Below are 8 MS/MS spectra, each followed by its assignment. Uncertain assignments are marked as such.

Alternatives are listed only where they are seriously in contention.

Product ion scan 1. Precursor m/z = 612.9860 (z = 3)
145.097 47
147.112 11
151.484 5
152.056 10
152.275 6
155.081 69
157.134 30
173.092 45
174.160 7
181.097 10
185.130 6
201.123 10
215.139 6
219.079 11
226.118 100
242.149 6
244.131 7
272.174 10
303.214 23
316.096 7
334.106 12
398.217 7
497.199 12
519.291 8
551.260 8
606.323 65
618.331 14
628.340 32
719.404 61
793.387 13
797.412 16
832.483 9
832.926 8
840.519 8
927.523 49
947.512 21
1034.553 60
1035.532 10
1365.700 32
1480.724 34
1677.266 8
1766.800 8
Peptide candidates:
1. ATAIDMSLSDIISTN[Deamidated]RK - 0.99
Bonds covered: 12 of 16
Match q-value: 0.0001
Precursor neutral mass: 1835.936 Da
Fragment matches: 147.112 -> y1 +K; 303.214 -> y2 +R; 519.291 -> y4 +TN[Deamidated]; 606.323 -> y5 +S; 719.404 -> y6 +I; 832.483 -> y7 +I; 947.512 -> y8 +D; 1034.553 -> y9 +S; 1365.700 -> y12 +MSL; 1480.724 -> y13 +D; 797.412 -> y14(2+) +I; 832.926 -> y15(2+) +A; 173.092 -> b2 +AT; 244.131 -> b3 +A; 155.081 -> b2-H2O; 226.118 -> b3-H2O; 145.097 -> a2; 157.134 -> int. AI-CO; 185.130 -> int. AI; 201.123 -> int. SL; 219.079 -> int. MS; 316.096 -> int. DMS-H2O; 334.106 -> int. DMS

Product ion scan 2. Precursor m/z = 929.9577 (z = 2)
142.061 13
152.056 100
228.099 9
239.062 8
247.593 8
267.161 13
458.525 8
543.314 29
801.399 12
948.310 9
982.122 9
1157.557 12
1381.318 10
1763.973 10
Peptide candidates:
1. ASSIDVQQEVEEPTTPK as its M+1 isotope - 0.60
Precursor neutral mass: 1857.901 Da (M+1 peak)
Fragment matches: 543.314 -> y5; 801.399 -> y7 +EE; 1157.557 -> y10 +QEV; 228.099 -> b3-H2O

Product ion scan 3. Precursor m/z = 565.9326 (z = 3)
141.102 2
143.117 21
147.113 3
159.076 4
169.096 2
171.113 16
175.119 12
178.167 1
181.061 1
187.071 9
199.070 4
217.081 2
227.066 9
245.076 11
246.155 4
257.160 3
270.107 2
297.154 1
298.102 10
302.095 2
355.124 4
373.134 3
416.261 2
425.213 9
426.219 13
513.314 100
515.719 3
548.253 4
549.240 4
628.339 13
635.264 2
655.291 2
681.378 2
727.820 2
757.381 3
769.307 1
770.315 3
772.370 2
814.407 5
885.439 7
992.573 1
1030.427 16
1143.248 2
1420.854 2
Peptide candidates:
1. GIAPAQQPYDNN[Deamidated]GGHR - 0.85
Bonds covered: 7 of 15
Precursor neutral mass: 1694.776 Da
Fragment matches: 175.119 -> y1 +R; 426.219 -> y4 +GGH; 655.291 -> y6 +NN[Deamidated]; 770.315 -> y7 +D; 1030.427 -> y9 +PY; 515.719 -> y9(2+); 727.820 -> y13(2+); 171.113 -> b2 +GI; 635.264 -> y11-NH3(2+); 143.117 -> a2; 297.154 -> int. PAQ; 425.213 -> int. PAQQ

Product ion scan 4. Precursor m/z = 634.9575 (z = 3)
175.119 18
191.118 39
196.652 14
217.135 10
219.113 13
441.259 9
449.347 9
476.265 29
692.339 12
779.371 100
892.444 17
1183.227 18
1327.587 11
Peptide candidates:
1. AFSDSTN[Deamidated]GVMISTDVMAR - 0.90
Bonds covered: 5 of 17
Precursor neutral mass: 1901.851 Da
Fragment matches: 175.119 -> y1 +R; 476.265 -> y4 +VMA; 692.339 -> y6 +TD; 779.371 -> y7 +S; 219.113 -> b2 +AF; 191.118 -> a2

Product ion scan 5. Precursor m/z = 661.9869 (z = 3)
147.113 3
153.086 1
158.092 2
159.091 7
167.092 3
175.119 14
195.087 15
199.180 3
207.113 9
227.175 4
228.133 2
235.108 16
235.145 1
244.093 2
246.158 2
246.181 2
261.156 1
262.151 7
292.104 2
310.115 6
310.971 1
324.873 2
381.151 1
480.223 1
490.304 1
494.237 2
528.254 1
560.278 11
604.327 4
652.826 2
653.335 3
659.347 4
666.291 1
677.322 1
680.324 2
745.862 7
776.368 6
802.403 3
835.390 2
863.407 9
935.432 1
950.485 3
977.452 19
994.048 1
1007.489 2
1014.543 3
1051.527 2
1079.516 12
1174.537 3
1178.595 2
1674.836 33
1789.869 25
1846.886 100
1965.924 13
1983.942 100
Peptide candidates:
1. HGN[Deamidated]ALWLNEREC[Carbamidomethyl]SIQR - 0.90
Bonds covered: 7 of 15
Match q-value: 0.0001
Precursor neutral mass: 1982.939 Da
Fragment matches: 175.119 -> y1 +R; 652.826 -> y10(2+); 745.862 -> y11(2+) +W; 802.403 -> y12(2+) +L; 1674.836 -> y13 +A; 1789.869 -> y14 +N[Deamidated]; 1846.886 -> y15 +G; 195.087 -> b2 +HG; 310.115 -> b3 +N[Deamidated]; 381.151 -> b4 +A; 494.237 -> b5 +L; 158.092 -> y1-NH3; 1174.537 -> y9-NH3; 292.104 -> b3-H2O; 776.368 -> b7-NH3; 167.092 -> a2; 1983.942 -> prec; 228.133 -> int. LN; 244.093 -> int. NE; 159.091 -> imm(W)

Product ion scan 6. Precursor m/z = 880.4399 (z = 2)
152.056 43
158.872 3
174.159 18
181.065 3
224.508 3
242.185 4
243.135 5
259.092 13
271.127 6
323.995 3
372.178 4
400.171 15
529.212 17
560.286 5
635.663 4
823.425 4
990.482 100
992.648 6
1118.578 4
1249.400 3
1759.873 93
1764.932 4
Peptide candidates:
1. [Formyl]-EIEELKPEIASSGSSR - 0.40
Precursor neutral mass: 1758.865 Da
Fragment matches: 990.482 -> y10; 1118.578 -> y11 +K; 271.127 -> b2 +[Formyl]-EI; 400.171 -> b3 +E; 529.212 -> b4 +E; 243.135 -> a2; 372.178 -> a3; 1759.873 -> prec; 242.185 -> int. LK; 259.092 -> int. EE

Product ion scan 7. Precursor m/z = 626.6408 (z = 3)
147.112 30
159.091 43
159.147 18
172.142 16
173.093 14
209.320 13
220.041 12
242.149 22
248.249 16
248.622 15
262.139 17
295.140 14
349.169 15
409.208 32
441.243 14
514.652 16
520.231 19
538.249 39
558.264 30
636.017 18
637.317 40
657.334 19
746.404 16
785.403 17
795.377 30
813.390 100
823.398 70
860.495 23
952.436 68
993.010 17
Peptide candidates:
1. LSHGYPSAIEWVEFDK - 0.99
Bonds covered: 9 of 15
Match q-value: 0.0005
Precursor neutral mass: 1876.901 Da
Fragment matches: 147.112 -> y1 +K; 262.139 -> y2 +D; 409.208 -> y3 +F; 538.249 -> y4 +E; 637.317 -> y5 +V; 823.398 -> y6 +W; 952.436 -> y7 +E; 558.264 -> b5; 813.390 -> b8 +PSA; 520.231 -> y4-H2O; 795.377 -> b8-H2O; 159.091 -> imm(W)

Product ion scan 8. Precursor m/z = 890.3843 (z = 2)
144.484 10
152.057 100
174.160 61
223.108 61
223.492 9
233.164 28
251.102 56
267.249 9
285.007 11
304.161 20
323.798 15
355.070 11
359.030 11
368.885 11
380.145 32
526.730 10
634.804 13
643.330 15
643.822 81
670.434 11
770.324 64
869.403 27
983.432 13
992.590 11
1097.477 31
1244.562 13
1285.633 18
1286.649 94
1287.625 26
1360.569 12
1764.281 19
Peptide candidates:
1. LFC[Carbamidomethyl]DFNNVC[Carbamidomethyl]NYASR - 0.90
Bonds covered: 5 of 13
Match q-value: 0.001
Precursor neutral mass: 1778.754 Da
Fragment matches: 770.324 -> y6; 869.403 -> y7 +V; 983.432 -> y8 +N; 1097.477 -> y9 +N; 1244.562 -> y10 +F; 233.164 -> a2

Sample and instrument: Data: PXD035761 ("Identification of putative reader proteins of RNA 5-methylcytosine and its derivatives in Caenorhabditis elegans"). The sample derives from Caenorhabditis elegans. Whole-worm lysate pulldown with biotinylated modified RNA baits; TCEP reduction, iodoacetamide alkylation, Lys-C/trypsin digestion, C18 desalting; nano RP-LC (50 cm EASY-Spray C18, 4 h gradient) on Q Exactive, DDA top-15 HCD; MaxQuant, iBAQ. Proteins were digested with trypsin. Spectra were acquired on Q Exactive. Charge deconvolution was applied to those fragments whose charge was readable.